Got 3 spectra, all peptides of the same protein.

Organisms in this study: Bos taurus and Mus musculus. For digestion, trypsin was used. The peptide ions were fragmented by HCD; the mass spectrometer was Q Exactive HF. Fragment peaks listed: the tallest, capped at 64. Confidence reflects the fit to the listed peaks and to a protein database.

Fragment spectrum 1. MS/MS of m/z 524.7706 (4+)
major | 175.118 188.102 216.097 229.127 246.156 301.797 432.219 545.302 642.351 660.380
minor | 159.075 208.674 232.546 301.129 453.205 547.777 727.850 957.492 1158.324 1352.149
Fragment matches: y1 +R (175.118) | y2 +A (246.156) | y3++ +E (188.102) | y4 +G (432.219) | y5 +L (545.302) | y6 +P (642.351) | y9 +SLD (957.492) | y10++ +H (547.777) | b2 +NT (216.097) | b12++ (727.850) | y2-NH3 (229.127) | internal YH (301.129) | internal HSLD (453.205)
Candidates:
#1 NTIYHLM[Oxidation]LHSLDPLGEAR (fairly high, 90%)
#2 NTIYH[Oxidation]LMLHSLDPLGEAR (very low, 10%)

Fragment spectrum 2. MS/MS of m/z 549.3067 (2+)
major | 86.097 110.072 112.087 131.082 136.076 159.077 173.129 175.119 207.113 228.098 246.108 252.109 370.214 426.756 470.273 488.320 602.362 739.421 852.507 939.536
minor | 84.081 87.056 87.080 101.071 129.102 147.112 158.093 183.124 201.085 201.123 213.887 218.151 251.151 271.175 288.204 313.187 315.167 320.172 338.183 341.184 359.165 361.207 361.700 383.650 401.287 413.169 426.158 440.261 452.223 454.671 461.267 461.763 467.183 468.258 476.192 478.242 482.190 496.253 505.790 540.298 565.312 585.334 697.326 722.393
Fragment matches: y1 +R (175.119) | y2 +I (288.204) | y3 +I (401.287) | y4 +S (488.320) | y5 +N (602.362) | y6 +H (739.421) | y6++ (370.214) | y7 +L (852.507) | y7++ (426.756) | y8 +S (939.536) | y8++ (470.273) | y9++ +A (505.790) | b2 +SA (159.077) | b3 +S (246.108) | b5 +LH (496.253) | b7 +NS (697.326) | y1-NH3 (158.093) | y2-NH3 (271.175) | y5-NH3 (585.334) | y6-NH3 (722.393) | y6-H2O++ (361.207) | y6-NH3++ (361.700) | y8-H2O++ (461.267) | y8-NH3++ (461.763) | b3-H2O (228.098) | b4-H2O (341.184) | b5-H2O (478.242) | a2 (131.082) | a5 (468.258) | precursor-H2O++ (540.298) | internal SL-CO (173.129) | internal SL (201.123) | internal LH (251.151) | internal HN (252.109) | internal NSI (315.167) | internal SLH-H2O (320.172) | internal SLH (338.183) | internal SLHN (452.223) | immonium L/I (86.097) | immonium N (87.056) | immonium H (110.072) | immonium R-NH3 (112.087)
Candidates:
#1 SASLHNSIIR (high, 99%)

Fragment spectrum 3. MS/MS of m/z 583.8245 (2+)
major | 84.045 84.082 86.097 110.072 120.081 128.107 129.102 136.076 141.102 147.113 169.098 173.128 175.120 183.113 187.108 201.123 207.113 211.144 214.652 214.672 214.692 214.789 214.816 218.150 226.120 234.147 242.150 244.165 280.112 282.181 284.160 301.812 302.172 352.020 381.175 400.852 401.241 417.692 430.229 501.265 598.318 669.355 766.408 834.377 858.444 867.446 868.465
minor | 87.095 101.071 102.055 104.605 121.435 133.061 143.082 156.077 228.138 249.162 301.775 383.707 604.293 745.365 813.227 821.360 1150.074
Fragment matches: y1 +K (147.113) | y2 +A (218.150) | y4 +PD (430.229) | y5 +A (501.265) | y6 +P (598.318) | y7 +A (669.355) | y8 +P (766.408) | y8++ (383.707) | y9 +T (867.446) | b2 +VT (201.123) | b4 +VT (401.241) | y1-H2O (129.102) | b2-H2O (183.113) | b3-H2O (282.181) | a2 (173.128) | internal PA-CO (141.102) | internal PA (169.098) | internal TVT-H2O (284.160) | internal TVT (302.172) | internal PAPD (381.175) | immonium K-NH3 (84.082)
Candidates:
#1 VTVTPAPAPDAK (high, 99%)

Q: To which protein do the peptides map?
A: Sodium/potassium/calcium exchanger 1 (Slc24a1, Q91WD8, Mus musculus).

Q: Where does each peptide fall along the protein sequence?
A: SASLHNSIIR (626-635), NTIYHLMLHSLDPLGEAR (636-653), VTVTPAPAPDAK (689-700).

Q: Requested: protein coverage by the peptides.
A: 4% coverage, from 40 of 1130 residues.